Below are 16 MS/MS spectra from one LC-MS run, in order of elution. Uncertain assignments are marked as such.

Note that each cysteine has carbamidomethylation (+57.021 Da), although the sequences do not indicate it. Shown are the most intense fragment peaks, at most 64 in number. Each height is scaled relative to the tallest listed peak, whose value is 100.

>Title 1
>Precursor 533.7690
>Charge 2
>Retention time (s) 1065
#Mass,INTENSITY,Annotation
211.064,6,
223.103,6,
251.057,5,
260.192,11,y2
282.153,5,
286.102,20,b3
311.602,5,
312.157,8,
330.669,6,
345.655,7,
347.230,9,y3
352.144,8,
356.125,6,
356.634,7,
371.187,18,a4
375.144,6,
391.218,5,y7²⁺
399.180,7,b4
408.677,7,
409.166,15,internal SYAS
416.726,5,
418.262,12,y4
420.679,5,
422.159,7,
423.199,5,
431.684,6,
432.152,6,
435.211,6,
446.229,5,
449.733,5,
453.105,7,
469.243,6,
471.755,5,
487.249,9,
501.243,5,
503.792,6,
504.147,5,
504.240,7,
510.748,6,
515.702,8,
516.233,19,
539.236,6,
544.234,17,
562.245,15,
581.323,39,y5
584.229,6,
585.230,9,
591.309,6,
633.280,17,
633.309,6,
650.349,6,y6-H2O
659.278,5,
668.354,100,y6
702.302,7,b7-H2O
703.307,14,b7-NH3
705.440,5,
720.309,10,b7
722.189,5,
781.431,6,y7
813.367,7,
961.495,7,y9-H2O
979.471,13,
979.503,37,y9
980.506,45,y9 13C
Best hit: SQ[-17.0265]SLSYASLK, probability 0.70

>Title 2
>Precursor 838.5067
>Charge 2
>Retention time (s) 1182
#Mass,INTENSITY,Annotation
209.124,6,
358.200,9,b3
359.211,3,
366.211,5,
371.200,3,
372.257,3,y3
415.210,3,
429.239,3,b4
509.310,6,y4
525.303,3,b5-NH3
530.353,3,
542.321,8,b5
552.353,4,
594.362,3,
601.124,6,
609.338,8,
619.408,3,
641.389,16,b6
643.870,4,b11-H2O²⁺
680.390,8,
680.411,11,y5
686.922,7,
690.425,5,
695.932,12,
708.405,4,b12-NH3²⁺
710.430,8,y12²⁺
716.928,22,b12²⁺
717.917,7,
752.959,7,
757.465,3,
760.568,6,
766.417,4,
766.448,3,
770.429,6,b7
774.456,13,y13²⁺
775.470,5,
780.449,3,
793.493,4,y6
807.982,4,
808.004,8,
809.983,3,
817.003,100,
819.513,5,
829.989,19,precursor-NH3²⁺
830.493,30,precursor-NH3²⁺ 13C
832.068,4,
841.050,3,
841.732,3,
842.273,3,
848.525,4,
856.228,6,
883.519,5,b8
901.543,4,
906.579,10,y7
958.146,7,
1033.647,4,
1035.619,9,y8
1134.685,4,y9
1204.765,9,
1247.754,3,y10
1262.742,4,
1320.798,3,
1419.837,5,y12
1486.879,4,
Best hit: KQTALVELLK[+43.0058]HKPK, probability 0.90
Order taken from the database: P13-K14

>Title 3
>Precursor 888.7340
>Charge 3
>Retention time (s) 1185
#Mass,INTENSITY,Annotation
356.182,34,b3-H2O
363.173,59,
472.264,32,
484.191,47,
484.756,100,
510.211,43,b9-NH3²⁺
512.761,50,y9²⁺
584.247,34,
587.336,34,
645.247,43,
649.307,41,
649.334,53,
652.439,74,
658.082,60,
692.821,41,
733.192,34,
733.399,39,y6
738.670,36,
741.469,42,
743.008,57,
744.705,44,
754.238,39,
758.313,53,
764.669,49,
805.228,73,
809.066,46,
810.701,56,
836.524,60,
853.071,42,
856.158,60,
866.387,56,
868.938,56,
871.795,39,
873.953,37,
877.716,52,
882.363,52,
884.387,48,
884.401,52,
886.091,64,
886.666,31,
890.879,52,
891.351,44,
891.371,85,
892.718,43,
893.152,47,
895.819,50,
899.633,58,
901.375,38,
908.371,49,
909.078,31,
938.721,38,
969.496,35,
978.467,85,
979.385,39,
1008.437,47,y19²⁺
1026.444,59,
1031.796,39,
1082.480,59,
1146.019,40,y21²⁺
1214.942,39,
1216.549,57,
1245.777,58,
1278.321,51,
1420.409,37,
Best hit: HVHQFGDNTQGCTSAGPHFNPLSR, probability 0.60

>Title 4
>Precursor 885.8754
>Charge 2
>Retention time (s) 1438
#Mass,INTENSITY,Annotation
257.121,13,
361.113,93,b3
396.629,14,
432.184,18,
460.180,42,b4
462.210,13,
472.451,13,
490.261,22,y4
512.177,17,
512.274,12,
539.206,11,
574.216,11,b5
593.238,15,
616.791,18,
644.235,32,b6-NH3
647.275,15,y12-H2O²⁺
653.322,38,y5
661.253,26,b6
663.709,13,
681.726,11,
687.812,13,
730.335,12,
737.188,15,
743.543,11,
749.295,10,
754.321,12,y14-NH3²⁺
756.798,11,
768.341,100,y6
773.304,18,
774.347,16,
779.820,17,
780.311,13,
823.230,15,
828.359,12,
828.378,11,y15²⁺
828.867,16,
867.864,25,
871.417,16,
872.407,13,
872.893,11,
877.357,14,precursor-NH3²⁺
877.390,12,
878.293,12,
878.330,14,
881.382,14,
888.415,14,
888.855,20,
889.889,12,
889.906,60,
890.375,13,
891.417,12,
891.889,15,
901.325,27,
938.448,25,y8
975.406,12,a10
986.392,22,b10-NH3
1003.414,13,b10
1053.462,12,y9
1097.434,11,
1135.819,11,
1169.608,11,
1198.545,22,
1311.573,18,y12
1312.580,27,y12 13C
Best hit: N[+0.9840]MNVNSGDGIDYSQQK, probability 0.75; else NMN[+0.9840]VNSGDGIDYSQQK, probability 0.25
Too few site-determining ions to place the modification firmly.

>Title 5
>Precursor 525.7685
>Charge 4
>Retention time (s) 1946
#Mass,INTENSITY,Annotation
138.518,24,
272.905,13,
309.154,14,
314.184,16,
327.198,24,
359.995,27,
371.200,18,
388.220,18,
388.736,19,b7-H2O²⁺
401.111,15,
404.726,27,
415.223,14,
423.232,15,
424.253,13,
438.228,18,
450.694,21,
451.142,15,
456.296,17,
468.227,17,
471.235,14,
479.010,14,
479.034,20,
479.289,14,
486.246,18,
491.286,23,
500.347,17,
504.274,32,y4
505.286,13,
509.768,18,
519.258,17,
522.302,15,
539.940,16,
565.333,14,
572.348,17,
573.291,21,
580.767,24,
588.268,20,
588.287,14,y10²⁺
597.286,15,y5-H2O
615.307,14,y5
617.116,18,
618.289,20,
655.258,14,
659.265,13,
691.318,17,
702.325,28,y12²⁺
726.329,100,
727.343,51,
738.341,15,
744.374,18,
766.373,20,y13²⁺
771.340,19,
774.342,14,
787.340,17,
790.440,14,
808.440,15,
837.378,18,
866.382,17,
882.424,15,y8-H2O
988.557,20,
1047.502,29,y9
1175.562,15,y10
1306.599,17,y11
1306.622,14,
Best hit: ELKPTKPMQFLGDE[-18.0106]ETVR, probability 0.30; else ELKPTKPMQFLGD[-18.0106]EETVR, probability 0.05
Too few site-determining ions to place the modification firmly.

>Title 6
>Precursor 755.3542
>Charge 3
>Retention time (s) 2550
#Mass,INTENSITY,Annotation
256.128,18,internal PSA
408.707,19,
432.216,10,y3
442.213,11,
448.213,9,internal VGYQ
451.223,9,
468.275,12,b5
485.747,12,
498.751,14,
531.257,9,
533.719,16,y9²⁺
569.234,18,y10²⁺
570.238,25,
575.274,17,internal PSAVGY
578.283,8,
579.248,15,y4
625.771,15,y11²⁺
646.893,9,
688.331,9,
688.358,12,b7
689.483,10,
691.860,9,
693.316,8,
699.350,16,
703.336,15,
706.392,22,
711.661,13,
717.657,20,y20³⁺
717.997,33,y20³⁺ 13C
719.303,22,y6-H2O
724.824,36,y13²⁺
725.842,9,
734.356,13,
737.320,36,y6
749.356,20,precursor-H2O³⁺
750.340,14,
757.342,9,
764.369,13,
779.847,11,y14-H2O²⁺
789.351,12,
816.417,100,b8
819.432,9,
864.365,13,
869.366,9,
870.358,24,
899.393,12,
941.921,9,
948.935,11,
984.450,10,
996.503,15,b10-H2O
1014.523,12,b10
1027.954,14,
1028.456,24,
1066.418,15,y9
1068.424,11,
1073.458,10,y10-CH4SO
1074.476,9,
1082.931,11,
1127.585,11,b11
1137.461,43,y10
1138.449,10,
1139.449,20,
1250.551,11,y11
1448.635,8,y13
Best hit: IPSAVGYQPTLAT[-18.0106]DMGTM[+15.9949]QER, probability 0.20; else IPSAVGYQPTLATD[-18.0106]MGTM[+15.9949]QER, probability 0.15
Too few site-determining ions to place the modification firmly.

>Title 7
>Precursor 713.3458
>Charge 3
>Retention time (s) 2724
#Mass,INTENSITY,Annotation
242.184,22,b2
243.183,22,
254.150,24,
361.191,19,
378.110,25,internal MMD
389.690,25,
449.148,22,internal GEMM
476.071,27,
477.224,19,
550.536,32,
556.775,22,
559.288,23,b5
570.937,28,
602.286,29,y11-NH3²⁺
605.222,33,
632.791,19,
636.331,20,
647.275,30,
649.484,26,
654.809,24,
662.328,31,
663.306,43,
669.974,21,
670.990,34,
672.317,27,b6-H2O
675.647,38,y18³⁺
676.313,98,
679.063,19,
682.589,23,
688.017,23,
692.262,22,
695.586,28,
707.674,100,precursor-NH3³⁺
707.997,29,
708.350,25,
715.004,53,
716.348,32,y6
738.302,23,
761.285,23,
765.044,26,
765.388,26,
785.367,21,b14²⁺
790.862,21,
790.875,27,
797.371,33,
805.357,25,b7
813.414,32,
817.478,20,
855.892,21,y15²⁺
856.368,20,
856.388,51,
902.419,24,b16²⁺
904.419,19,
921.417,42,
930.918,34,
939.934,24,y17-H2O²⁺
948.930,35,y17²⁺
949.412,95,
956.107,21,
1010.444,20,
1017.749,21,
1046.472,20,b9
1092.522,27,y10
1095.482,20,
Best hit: LKGEMMDLQHGS[-18.0106]LFFSTSK, probability 0.35

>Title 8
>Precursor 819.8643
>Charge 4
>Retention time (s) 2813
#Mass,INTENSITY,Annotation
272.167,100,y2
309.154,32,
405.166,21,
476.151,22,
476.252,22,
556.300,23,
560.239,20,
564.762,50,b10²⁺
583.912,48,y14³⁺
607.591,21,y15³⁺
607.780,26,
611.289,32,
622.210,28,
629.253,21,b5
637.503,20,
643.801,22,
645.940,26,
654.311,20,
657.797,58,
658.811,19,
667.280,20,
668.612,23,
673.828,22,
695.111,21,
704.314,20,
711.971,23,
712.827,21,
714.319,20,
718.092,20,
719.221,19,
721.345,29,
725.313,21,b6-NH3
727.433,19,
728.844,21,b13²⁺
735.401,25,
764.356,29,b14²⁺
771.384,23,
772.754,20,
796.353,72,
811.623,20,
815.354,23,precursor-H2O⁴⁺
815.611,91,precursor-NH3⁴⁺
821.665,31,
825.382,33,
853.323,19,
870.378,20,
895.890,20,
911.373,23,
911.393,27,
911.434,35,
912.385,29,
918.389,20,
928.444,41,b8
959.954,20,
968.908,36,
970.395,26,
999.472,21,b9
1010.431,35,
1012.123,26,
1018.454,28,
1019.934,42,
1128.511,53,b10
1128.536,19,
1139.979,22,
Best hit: AYHEQLSVAEITNACFEPANQM[+15.9949]VKCD[-18.0106]PR, probability 0.20; else AYHEQLSVAEITNACFE[-18.0106]PANQM[+15.9949]VKCDPR, probability 0.15
Too few site-determining ions to place the modification firmly.

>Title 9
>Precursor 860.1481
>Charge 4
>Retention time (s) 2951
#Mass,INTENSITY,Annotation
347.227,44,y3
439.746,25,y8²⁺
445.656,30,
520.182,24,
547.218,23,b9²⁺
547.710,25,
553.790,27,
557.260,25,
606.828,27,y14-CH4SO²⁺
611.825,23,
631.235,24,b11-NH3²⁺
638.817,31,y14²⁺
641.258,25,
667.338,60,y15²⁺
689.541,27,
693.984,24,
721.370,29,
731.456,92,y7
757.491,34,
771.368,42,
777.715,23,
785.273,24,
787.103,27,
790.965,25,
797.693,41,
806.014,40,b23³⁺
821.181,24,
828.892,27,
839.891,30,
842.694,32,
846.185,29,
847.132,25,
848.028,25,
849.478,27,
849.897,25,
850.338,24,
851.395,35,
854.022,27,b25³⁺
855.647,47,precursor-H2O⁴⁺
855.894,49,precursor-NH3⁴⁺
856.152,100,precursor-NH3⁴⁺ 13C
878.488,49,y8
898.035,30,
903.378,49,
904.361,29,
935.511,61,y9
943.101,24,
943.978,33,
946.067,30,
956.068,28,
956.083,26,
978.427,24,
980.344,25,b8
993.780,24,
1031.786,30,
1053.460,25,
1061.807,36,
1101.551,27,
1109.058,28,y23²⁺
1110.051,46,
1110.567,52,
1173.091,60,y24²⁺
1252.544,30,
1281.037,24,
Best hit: KEAESCDCLQGFQLTHSLGGGT[-18.0106]GSGM[+15.9949]GTLLISK, probability 0.15; else KEAESCDCLQGFQLTHSLGGGT[-18.0106]GSGM[+15.9949]GTLLLSK, probability 0.15; else KEAESCDCLQGFQLTHSLGGGTGS[-18.0106]GM[+15.9949]GTLLISK, probability 0.10

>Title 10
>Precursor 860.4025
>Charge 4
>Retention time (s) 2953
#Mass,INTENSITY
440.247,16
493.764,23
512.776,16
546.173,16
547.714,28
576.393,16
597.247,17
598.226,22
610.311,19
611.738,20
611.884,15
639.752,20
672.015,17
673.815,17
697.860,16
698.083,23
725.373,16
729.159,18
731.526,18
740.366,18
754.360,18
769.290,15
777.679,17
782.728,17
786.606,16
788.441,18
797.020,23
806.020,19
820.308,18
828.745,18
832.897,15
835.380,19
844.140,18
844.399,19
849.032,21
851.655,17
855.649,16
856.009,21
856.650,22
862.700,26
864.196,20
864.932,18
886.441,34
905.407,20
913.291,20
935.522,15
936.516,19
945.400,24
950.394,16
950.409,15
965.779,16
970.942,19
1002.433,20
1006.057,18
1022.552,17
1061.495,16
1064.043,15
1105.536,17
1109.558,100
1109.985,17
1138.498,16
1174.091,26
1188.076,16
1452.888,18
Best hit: unidentified

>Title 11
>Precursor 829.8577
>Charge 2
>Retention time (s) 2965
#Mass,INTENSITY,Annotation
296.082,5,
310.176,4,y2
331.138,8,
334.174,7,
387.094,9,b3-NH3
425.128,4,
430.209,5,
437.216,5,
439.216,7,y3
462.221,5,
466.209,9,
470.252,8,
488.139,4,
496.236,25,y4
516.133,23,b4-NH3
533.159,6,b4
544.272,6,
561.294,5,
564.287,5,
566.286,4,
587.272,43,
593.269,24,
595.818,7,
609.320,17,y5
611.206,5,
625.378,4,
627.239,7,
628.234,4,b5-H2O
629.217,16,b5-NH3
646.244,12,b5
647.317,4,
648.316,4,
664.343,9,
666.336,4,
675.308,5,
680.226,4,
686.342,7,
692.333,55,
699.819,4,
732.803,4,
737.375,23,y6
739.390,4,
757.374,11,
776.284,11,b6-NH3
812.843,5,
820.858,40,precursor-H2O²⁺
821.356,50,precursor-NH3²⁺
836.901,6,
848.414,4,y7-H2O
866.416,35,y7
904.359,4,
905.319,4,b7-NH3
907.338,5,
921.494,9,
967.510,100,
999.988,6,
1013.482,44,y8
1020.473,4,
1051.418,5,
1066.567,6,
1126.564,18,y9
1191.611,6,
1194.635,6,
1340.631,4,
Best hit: QN[+0.9840]CELFEQLGEYK, probability 0.99
Order taken from the database: Q1-E4, Y12-K13

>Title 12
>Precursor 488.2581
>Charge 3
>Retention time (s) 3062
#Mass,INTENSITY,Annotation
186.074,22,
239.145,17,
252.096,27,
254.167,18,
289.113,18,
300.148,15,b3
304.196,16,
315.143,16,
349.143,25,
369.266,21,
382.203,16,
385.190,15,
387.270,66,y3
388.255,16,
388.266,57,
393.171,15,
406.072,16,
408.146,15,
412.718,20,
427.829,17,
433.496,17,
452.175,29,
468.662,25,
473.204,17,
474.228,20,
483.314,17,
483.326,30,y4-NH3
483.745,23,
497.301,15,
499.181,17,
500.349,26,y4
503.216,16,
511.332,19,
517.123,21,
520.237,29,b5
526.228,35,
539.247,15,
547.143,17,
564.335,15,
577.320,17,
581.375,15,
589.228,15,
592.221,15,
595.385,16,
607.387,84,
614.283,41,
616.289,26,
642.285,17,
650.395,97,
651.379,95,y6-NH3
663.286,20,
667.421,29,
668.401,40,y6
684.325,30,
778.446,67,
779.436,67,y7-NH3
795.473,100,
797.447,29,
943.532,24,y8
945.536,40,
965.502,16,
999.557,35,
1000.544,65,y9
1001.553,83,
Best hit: LGEYGFQN[-17.0265]AILVR, probability 0.20; else LGEYGFQN[-17.0265]ALIVR, probability 0.20
The I/L forms fit the peaks equally well.

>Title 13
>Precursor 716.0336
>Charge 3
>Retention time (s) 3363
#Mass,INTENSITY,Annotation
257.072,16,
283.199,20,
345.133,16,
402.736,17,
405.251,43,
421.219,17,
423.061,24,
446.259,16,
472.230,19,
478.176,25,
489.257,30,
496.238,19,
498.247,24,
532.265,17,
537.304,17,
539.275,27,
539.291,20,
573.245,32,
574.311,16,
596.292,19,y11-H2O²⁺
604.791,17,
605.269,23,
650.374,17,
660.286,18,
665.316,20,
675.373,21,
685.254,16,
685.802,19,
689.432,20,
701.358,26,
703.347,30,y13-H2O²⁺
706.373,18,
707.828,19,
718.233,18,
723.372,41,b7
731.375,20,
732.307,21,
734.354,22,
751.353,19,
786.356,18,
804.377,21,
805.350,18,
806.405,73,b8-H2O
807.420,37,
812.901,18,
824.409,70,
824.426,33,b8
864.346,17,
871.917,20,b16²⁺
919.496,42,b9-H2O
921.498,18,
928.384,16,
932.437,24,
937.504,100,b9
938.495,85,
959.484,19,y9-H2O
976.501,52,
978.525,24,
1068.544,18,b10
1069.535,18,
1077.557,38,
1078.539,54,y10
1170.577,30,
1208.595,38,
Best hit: NLHSITGTLMTDTQ[-17.0265]FVSAVK, probability 0.30

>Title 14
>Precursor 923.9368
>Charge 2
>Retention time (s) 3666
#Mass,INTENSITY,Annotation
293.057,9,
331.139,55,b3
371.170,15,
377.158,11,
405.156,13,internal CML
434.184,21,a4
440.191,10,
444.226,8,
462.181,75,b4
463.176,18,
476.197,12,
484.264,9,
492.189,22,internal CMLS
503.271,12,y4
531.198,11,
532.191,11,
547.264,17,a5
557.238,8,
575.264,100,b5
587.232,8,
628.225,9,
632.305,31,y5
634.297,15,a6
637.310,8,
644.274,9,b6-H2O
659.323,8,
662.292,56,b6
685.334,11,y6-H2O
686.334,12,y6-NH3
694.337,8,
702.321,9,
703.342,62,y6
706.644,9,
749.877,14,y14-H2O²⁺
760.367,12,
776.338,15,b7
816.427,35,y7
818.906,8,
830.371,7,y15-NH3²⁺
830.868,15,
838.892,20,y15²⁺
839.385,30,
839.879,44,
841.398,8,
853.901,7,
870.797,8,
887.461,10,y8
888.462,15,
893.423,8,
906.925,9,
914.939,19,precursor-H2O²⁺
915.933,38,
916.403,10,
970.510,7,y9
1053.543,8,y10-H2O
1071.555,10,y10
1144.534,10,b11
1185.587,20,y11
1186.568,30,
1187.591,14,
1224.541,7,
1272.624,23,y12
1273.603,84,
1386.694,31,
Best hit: AVCMLSNTT[-18.0106]AIAEAWAR, probability 0.70; else AVCMLSNT[-18.0106]TAIAEAWAR, probability 0.15
Too few site-determining ions to place the modification firmly.

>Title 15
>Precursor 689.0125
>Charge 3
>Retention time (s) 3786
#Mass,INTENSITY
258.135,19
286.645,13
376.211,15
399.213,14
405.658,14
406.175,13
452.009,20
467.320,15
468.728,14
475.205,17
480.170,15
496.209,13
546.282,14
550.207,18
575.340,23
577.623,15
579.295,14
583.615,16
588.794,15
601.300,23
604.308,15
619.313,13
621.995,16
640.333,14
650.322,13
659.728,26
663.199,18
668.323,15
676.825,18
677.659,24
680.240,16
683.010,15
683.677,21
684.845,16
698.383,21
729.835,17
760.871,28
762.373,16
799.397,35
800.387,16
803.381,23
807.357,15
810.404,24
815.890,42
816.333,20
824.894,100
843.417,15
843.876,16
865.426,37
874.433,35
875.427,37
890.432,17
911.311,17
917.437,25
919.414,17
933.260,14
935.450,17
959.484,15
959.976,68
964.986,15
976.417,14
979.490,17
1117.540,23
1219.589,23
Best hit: no confident match

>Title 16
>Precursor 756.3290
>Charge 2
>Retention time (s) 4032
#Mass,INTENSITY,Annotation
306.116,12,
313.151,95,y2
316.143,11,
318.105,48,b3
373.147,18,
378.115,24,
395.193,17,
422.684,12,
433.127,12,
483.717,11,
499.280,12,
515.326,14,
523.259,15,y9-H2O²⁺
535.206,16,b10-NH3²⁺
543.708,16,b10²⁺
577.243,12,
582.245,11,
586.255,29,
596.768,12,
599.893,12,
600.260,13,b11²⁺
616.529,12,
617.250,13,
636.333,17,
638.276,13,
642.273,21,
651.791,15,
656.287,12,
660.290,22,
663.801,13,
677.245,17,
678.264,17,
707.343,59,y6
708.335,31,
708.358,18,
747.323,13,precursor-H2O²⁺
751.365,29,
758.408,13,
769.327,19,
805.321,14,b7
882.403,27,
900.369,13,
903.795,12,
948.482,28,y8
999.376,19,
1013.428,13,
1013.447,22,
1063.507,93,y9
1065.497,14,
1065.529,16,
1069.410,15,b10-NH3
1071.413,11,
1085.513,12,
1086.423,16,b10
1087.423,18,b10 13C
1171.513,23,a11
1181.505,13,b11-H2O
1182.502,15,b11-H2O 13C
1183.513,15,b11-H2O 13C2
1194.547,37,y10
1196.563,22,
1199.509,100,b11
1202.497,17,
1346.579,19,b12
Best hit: GEMMDLQHGSLFF, probability 0.99
Order taken from the database: G1-M3, L6-Q7, H8-S10

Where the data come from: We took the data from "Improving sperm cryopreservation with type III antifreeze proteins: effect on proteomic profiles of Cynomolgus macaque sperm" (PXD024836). Conditions of this sample: organism: Macaca fascicularis; material: sperm. The digest was prepared with trypsin. Instrument for these spectra: timsTOF Pro.